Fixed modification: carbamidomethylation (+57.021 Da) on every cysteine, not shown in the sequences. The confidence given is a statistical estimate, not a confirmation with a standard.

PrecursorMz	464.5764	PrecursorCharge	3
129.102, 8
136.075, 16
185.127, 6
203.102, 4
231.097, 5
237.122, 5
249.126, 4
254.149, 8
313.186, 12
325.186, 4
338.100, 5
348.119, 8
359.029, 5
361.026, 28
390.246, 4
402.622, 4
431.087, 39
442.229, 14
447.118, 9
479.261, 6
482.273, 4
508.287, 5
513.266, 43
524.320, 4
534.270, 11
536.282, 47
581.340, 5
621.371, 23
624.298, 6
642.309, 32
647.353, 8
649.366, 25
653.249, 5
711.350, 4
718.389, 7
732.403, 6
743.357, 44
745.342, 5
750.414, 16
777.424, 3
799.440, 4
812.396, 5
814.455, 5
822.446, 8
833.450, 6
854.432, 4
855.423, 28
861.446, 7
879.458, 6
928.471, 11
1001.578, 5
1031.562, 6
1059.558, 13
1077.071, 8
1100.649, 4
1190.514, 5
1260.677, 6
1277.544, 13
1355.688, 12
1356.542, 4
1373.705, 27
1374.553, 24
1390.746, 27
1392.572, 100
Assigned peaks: 185.127 y1; 237.122 b2-NH3; 254.149 b2; 313.186 y2; 325.186 b6^2; 442.229 y3; 479.261 b4; 508.287 a5; 513.266 y4; 536.282 b5; 621.371 a6; 624.298 y5-H2O; 642.309 y5; 649.366 b6; 732.403 b7-H2O; 743.357 y6; 750.414 b7; 861.446 b8-H2O; 879.458 b8
Call: SR[Label:13C(6)15N(4)]PQGLTEAEQR[Label:13C(6)15N(4)] [very high, 99%]
Modified residues: a heavy SILAC label on R2 and a heavy SILAC label on R12 | Calculated mass: 1390.7068 Da | Error: +0.4 ppm | Matched intensity: 38% | Cleavages seen: 9 of 11 | Source protein: Nuclear factor NF-kappa-B p100 subunit (NFKB2, Q00653) | Position in protein: 161-172 | Precursor neutral mass: 1390.707 Da | Order taken from the database: S1-R2, P3-Q4

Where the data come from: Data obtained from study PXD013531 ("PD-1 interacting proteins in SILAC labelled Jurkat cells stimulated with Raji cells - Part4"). The material is from Homo sapiens. Conditions of this sample: strain: Jurkat T cells with heavy-labelled Raji B cells; material: PD-1-OST affinity-purified complexes from cell lysate; extract: Strep-Tactin affinity purification. The proteins underwent trypsin digestion. Acquisition instrument: Orbitrap Fusion Lumos. Where isotope peaks gave a fragment's charge, it was converted to its singly charged m/z.